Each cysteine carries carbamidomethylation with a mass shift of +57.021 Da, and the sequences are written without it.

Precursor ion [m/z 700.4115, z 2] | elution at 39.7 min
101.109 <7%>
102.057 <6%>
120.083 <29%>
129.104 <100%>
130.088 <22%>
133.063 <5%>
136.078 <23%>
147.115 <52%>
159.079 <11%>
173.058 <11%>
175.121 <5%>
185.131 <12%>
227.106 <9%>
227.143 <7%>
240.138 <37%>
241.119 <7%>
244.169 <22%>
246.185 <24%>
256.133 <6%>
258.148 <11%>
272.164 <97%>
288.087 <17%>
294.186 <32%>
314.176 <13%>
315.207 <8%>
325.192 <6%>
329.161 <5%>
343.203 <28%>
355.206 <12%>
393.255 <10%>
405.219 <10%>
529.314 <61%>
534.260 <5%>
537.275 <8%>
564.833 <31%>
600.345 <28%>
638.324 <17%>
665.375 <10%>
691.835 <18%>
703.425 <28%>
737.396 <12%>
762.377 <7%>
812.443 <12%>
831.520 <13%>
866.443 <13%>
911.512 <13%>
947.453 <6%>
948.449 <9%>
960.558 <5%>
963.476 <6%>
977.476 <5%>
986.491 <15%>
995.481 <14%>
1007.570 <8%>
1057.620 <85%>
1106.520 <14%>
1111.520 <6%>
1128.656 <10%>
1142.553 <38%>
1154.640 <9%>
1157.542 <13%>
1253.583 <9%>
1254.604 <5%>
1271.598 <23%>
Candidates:
- TGLAPEKPNVFVK (0.99)
PTMs: none | Formula: C65H106N16O18 | Error: +15.2 ppm | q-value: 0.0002 | Order not shown by the fragments: T1-G2, P8-V10
Ions assigned:
- 129.10: y1-H2O
- 272.16: b3
- 1057.62: y9
- 529.31: y9(2+)
- 147.12: y1
- 564.83: y10(2+)
- 120.08: imm F
- 343.20: b4
- 703.43: y6
- 246.19: y2
- 130.09: y1-NH3
- 244.17: a3
- 831.52: y7
- 355.21: internal PEK
- 185.13: internal LA
- 159.08: b2
- 665.38: internal PEKPNV
- 1128.66: y10
- 393.26: y3
- 227.11: internal PE
- 1154.64: b11
- 315.21: a4
- 1007.57: b10
- 101.11: imm K
- 102.06: imm E
- 325.19: b4-H2O
- 960.56: y8
Likely co-fragmented peptide: KEFEEVTNEFK/2 at m/z 700.35, with b2 258.15, y2 294.19, b3 405.22, b4 534.26, y4 537.28, y5 638.32, y6 737.40, b6 762.38, y7 866.44, b8 977.48, y8 995.48, b9 1106.52, y9 1142.55, b10 1253.58, y10 1271.60

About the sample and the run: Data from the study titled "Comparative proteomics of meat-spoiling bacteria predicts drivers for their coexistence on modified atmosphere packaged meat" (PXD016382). Recorded for this sample: material: bacterial cells; medium: meat simulation medium; time: exponential growth phase. For digestion, trypsin was used. The instrument in this experiment was Q Exactive HF-X; ions were fragmented by HCD.